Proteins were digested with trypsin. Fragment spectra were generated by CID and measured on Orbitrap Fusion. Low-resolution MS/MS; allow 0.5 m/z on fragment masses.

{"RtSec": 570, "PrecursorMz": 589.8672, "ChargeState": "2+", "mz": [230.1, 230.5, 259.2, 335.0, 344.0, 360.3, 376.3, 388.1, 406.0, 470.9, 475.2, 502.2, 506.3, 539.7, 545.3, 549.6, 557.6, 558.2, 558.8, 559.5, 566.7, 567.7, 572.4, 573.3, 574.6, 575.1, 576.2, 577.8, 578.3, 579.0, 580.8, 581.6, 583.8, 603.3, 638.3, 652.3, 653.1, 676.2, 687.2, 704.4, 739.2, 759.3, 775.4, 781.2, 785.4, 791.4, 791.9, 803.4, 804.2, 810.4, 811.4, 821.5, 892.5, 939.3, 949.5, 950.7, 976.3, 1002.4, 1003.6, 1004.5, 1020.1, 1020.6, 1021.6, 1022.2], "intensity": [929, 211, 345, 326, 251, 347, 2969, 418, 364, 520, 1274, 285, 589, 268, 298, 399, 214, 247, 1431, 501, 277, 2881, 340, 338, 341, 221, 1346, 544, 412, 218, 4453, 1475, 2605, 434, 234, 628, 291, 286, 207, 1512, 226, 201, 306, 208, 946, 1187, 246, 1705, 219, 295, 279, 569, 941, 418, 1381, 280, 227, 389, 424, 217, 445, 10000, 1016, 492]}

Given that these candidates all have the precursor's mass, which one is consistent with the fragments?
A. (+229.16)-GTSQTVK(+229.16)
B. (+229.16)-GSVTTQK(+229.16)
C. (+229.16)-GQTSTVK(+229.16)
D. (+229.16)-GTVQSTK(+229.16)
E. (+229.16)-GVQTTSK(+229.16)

A

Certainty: 99%
What each peak is:
259.2	a1
376.3	y1
388.1	b2
475.2	b3 or y2
576.2	y3
580.8	parent-H2O^2
603.3	b4
704.4	y4
775.4	a6
785.4	b6-H2O
791.4	y5
803.4	b6
804.2	b6 13C
892.5	y6